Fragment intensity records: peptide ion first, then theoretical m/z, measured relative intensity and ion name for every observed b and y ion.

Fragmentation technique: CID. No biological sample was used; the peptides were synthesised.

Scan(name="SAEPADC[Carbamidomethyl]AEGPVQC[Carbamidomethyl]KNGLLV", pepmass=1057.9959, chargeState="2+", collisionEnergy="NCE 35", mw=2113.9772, mz=[344.254,385.172,401.276,456.209,515.319,564.316,571.236,643.414,657.348,692.866,731.266,800.840,802.304,803.444,830.395,857.862,865.914,886.372,914.440,931.346,931.503,942.914,978.961,988.368,1014.480,1030.571,1085.420,1127.624,1184.489,1184.646,1312.547,1313.688,1384.725,1472.578,1544.756,1600.673,1659.783,1714.716,1771.737,1827.873,1884.822], intensity=[55,112,27,154,276,88,472,395,260,60,490,206,641,1359,322,304,148,299,9999,3176,3176,4387,1431,869,342,799,74,1247,4560,4560,857,1179,485,432,917,196,332,139,11,67,33], label=["y3","b4","y4","b5","y5","y10++","b6","y6","y12++","y13++","b7","b15++","b8","y7","y15++","b16++","y16++","b17++","y17++","b9","y8","b18++","y18++","b10","y19++","y9","b11","y10","b12","y11","b13","y12","y13","b14","y14","b15","y15","b16","b17","y17","b18"])

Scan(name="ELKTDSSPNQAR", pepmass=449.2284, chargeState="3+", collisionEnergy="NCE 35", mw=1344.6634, mz=[175.119,186.118,236.642,243.134,246.156,293.159,294.155,336.675,337.671,371.229,374.215,380.191,381.187,429.714,437.704,472.277,488.228,488.258,552.276,585.310,586.283,587.304,608.818,672.342,674.336,759.374,761.368,858.420,874.401,972.463,975.449,1103.544], intensity=[383,60,9,34,186,9999,821,496,38,84,553,138,405,302,8461,174,358,358,343,2070,2291,337,209,73,102,5,630,34,15,16,5,8], label=["y1","b3++","b4++","b2","y2","y5++","b5++","y6++","b6++","b3","y3","y7++","b7++","b8++","y8++","b4","y9++","y4","y10++","y5","b11++","b5","y11++","y6","b6","y7","b7","b8","y8","b9","y9","y10"])

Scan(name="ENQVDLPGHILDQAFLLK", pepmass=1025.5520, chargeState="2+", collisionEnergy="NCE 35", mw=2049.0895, mz=[372.151,373.281,471.220,495.736,520.349,552.278,586.247,591.386,599.353,627.864,666.333,676.390,699.331,719.445,730.362,732.932,765.881,790.446,796.384,834.472,839.980,853.405,895.957,904.009,947.556,952.499,961.031,990.464,1060.640,1103.548,1197.699,1216.632,1254.720,1331.659,1351.773,1459.718,1464.857,1530.755,1579.884,1677.823,1678.953,1790.907,1807.011,1903.991,1921.054], intensity=[171,152,104,28,261,98,250,177,94,92,45,442,567,1723,27,1525,161,386,73,524,695,64,978,348,1041,365,853,500,844,512,502,365,482,1626,9999,263,1521,317,1068,323,290,336,30,98,10], label=["b3","y3","b4","b9++","y4","b10++","b5","y5","y10++","y11++","b12++","y12++","b6","y6","b13++","y13++","b14++","y14++","b7","y7","y15++","b8","b16++","y16++","y8","b17++","y17++","b9","y9","b10","y10","b11","y11","b12","y12","b13","y13","b14","y14","b15","y15","b16","y16","b17","y17"])

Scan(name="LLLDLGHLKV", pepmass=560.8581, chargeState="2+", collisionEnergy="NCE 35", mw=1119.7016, mz=[227.175,246.181,277.176,333.719,340.259,359.265,391.232,438.271,447.774,455.286,496.324,502.319,504.316,553.346,568.370,625.392,666.430,762.451,781.457,875.535,894.541,1003.630,1007.625], intensity=[5346,1238,6,174,1153,1178,97,137,5981,3191,618,8993,2423,2610,448,361,3557,1715,4585,2751,9999,306,432], label=["b2","y2","y5++","y6++","b3","y3","y7++","b8++","y8++","b4","y4","b9++","y9++","y5","b5","b6","y6","b7","y7","b8","y8","b9","y9"])

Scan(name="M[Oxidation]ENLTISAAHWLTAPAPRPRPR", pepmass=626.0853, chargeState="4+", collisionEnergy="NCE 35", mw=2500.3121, mz=[260.165,263.166,272.172,277.085,316.195,341.217,373.556,391.128,411.251,425.262,428.273,473.788,504.212,509.307,518.964,525.326,542.758,559.831,566.322,616.373,633.027,635.798,681.427,692.340,709.412,718.344,742.864,776.407,777.942,778.382,805.376,813.460,848.979,862.427,876.413,892.495,946.569,947.450,949.037,999.561,1037.531,1056.103,1084.509,1113.124,1115.581,1118.654], intensity=[103,22,79,518,23,19,100,534,26,50,14,238,665,195,1134,187,1016,1427,1095,796,1244,74,25,122,2347,128,9999,82,851,851,70,313,195,42,40,644,16,41,335,323,10,32,23,8,3,4], label=["y6+++","y4++","y2","b2","y8+++","y5++","y10+++","b3","y11+++","y7++","y3","y8++","b4","y9++","y13+++","y4","b10++","y10++","y15+++","y11++","y17+++","b11++","y5","b12++","y12++","b6","b13++","b21+++","y13++","b14++","b7","y14++","y15++","b16++","b8","y16++","y8","b9","y17++","y18++","b19++","y19++","b10","y20++","b20++","y10"])

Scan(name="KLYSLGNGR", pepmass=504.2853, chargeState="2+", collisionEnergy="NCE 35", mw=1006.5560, mz=[175.119,202.106,232.140,242.186,246.644,302.164,303.186,346.183,383.696,403.205,405.250,440.238,492.282,516.289,603.321,605.366,662.387,766.384,776.430,833.452,879.468], intensity=[316,3,108,802,11,19,377,376,61,3103,730,57,372,1398,3960,1020,123,9999,70,156,5424], label=["y1","y4++","y2","b2","b4++","y6++","b5++","y3","y7++","y4","b3","y8++","b4","y5","y6","b5","b6","y7","b7","b8","y8"])

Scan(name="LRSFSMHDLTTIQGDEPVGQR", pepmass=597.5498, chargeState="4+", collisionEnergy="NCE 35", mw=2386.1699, mz=[175.119,179.116,230.137,252.650,270.192,278.664,287.146,296.166,303.178,325.489,343.185,357.224,360.199,363.183,400.698,429.209,430.216,459.267,468.243,493.239,504.293,529.936,544.271,549.781,556.320,568.279,591.325,600.304,628.635,643.644,645.319,650.828,676.667,677.658,685.363,701.861,706.669,707.370,722.365,738.360,758.703,765.890,794.401,800.390,833.413,851.914,857.411,859.424,898.933,916.436,942.449,974.451,985.470,1014.496,1015.984,1059.500,1087.535,1098.554,1107.036,1188.583,1289.631,1300.649,1402.715], intensity=[194,31,92,48,98,4892,76,46,291,169,629,192,2898,120,388,1155,1460,1857,1711,5043,256,2213,745,563,9999,2558,309,77,602,996,4536,260,1202,854,1461,9413,371,237,342,939,325,7792,2324,893,120,3222,3005,497,138,7895,34,71,504,33,28,27,29,48,24,32,9,13,13], label=["y1","b3++","y4++","b4++","b2","y5++","b7+++","b5++","y2","b8+++","y6++","b3","y3","b9+++","y7++","y8++","b7++","y4","b12+++","y9++","b4","b14+++","b9++","y10++","y5","b15+++","b5","y11++","y17+++","b17+++","b11++","y12++","b18+++","y18+++","y6","b12++","y19+++","y13++","b6","b20+++","y20+++","b13++","b14++","y7","y15++","b15++","y8","b7","y16++","b16++","y17++","b8","y9","b18++","y18++","y19++","b9","y10","b20++","b10","b11","y12","b12"])

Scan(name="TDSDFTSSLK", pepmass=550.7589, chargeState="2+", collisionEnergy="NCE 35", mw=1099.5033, mz=[217.082,260.197,268.158,304.114,341.692,347.229,399.206,419.141,434.261,442.722,500.235,535.309,566.209,667.257,682.377,754.289,797.404,841.321,884.436,954.405,999.463], intensity=[2496,102,16,359,22,521,18,706,1324,195,135,1941,437,337,2536,137,1564,62,9999,179,407], label=["b2","y2","y5++","b3","y6++","y3","y7++","b4","y4","y8++","y9++","y5","b5","b6","y6","b7","y7","b8","y8","b9","y9"])

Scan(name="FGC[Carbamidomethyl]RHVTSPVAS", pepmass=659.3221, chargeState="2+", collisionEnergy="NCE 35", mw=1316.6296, mz=[276.155,365.128,373.208,379.182,429.706,460.240,473.222,477.262,521.748,557.277,561.288,571.282,585.788,606.801,757.356,797.415,858.404,945.436,953.516,1042.489,1113.547,1141.557,1170.568,1212.594], intensity=[39,80,1284,27,62,654,785,34,781,1875,300,6249,142,9999,1570,140,1027,1592,85,52,18,90,61,5], label=["y3","b3","y4","b6++","b7++","y5","b8++","y9++","b9++","y10++","y6","b10++","y11++","b11++","b6","y8","b7","b8","y9","b9","y10","b10","y11","b11"])

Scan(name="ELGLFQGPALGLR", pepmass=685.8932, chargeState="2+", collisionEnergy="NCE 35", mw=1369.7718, mz=[243.134,288.203,300.155,342.214,345.224,406.243,413.239,458.309,479.777,529.346,536.319,560.308,564.830,621.372,626.398,683.420,688.366,745.388,811.478,842.441,913.478,958.547,1026.562,1071.631,1083.583,1128.652,1196.667,1241.736], intensity=[270,352,710,26,3974,127,872,1540,1595,534,493,1616,1295,376,4555,118,77,890,9999,39,355,9687,1467,420,154,1141,479,11], label=["b2","y2","b3","y7++","y3","y8++","b4","y4","y9++","y5","y10++","b5","y11++","y12++","y6","y7","b6","b7","y8","b8","b9","y9","b10","y10","b11","y11","b12","y12"])

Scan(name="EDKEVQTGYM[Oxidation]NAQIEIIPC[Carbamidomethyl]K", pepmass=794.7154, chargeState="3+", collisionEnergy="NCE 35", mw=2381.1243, mz=[245.077,259.144,301.145,307.143,365.174,373.172,380.207,404.196,415.698,436.749,444.209,500.778,502.214,517.280,536.297,593.318,599.258,601.283,630.364,656.280,691.798,729.341,748.368,755.828,759.407,812.370,827.402,830.389,872.491,876.891,887.411,891.432,933.433,940.966,989.975,1000.550,1005.487,1038.501,1050.474,1069.535,1071.587,1118.517,1185.630,1332.665,1382.589,1495.728,1510.648,1623.732], intensity=[50,165,282,532,173,237,175,9872,25,313,128,238,815,2800,210,393,223,1177,1625,525,796,997,796,2544,4689,1814,1084,584,3408,1048,191,1401,2922,358,9999,1712,659,299,666,437,776,791,570,86,338,65,150,58], label=["b2","y4++","b5++","y2","b6++","b3","y6++","y3","b7++","y7++","b8++","y8++","b4","y4","y9++","y10++","b10++","b5","y5","b11++","b12++","b6","y12++","b13++","y6","b14++","y14++","b7","y7","b15++","b8","y15++","b16++","y16++","b17++","y8","y17++","b18++","b9","y18++","y9","b19++","y10","y11","b12","y12","b13","b14"])

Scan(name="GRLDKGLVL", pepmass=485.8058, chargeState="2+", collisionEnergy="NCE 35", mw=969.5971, mz=[214.130,231.170,265.189,285.672,314.182,322.703,327.214,344.254,370.724,379.245,401.276,420.259,442.241,457.295,529.371,570.336,627.357,644.398,740.441,757.482,839.510], intensity=[199,922,7,54,81,20,167,52,1544,17,66,9999,1344,102,221,1523,588,48,2237,206,215], label=["b2","y2","y5++","b5++","b6++","y6++","b3","y3","b7++","y7++","y4","b8++","b4","y8++","y5","b5","b6","y6","b7","y7","b8"])